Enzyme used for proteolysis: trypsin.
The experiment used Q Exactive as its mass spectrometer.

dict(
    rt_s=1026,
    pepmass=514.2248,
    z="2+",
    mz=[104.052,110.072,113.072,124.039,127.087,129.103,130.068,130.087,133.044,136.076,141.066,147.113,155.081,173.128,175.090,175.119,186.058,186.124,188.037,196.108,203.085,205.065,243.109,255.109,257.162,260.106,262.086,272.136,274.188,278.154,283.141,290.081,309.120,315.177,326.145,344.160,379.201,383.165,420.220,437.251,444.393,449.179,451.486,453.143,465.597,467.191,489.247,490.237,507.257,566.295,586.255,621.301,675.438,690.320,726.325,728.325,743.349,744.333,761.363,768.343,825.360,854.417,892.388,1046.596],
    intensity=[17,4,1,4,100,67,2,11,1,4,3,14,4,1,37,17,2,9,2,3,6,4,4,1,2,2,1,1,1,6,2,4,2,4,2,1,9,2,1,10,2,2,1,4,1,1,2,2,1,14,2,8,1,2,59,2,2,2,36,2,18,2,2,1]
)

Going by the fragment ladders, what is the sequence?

The neutral mass is 1026.435 Da for the 2+ precursor at m/z 514.2248.

y ions: C-terminus first, starting mass water plus a proton (19.018):
y1 147.113: +128.095 = K
y2 278.154: +131.041 = M
y3 379.201: +101.047 = T
y4 507.257: +128.056 = Q
y5 621.301: +114.044 = N
y6 768.343: +147.042 = M(+15.99)
y7 825.360: +57.017 = G
Gap between the last y ion and the whole peptide (MH+): 202.08 = a gap that may be A + M, or T + T (this step gives no order)

b series read N-terminus first; origin at a proton (1.007):
b2 203.085: +202.078 = a gap that may be A + M, or D + S, or T + T (this step gives no order)
b3 260.106: +57.021 = G

Reading, N- to C-terminus: [202.078 Da]GM[Oxidation]NQTMK (unresolved stretches are given as masses).

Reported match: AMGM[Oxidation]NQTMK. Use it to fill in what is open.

202.078 Da is AM, whose residues add up to 202.078.
The whole peptide comes to 1026.430 Da, against 1026.435 measured.

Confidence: confident, 99%
Ion assignments:
M immonium 104.052
y1-H2O 129.103
y1-NH3 130.087
y1 147.113
a2 175.090
b2 203.085
b3 260.106
y2 278.154
y3 379.201
y4-H2O 489.247
y4-NH3 490.237
y4 507.257
y5 621.301
y7-CH4SO 761.363
y6 768.343
y7 825.360
Likely co-fragmented peptide: DGKC[Carbamidomethyl]EYVR (2+), giving y1 175.119, y2 274.188, y3 437.251, y4 566.295, y5 726.325, y6 854.417